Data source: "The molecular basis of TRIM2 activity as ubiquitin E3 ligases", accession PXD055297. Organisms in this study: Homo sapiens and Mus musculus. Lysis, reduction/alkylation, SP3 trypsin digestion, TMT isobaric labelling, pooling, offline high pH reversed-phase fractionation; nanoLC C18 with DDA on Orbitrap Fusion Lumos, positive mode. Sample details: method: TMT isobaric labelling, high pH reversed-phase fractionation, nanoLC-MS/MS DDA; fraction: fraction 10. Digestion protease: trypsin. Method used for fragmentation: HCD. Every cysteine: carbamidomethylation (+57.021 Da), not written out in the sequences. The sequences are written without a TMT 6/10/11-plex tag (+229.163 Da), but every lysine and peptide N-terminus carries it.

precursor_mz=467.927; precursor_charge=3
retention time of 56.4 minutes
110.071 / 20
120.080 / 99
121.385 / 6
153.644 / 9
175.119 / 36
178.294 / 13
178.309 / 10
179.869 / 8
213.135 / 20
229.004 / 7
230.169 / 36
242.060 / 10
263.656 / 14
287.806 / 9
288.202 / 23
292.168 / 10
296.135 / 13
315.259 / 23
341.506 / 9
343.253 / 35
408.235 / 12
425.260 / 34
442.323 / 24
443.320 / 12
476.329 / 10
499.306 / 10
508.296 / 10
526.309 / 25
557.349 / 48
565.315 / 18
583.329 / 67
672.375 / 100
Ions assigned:
- 175.119: y_1
- 288.202: y_2
- 425.260: y_3
- 213.135: y_3++
- 526.309: y_4
- 263.656: y_4++
- 583.329: y_5
- 292.168: y_5++
- 343.253: b_1
- 442.323: b_2
- 557.349: b_3
- 672.375: b_4
- 408.235: y_3-NH3
- 508.296: y_4-H2O
- 565.315: y_5-H2O
- 315.259: a_1
- 296.135: internal-GTH
- 110.071: immonium H
- 120.080: immonium F
- 230.169: whole tag
Call: IVDDFGTHLR (prob. 99%)
Molecular formula: C60[13C]4H101N16[15N]O18
Monoisotopic mass: 1400.7615 Da
Intensity explained: 85%
Bond coverage: 9 of 9
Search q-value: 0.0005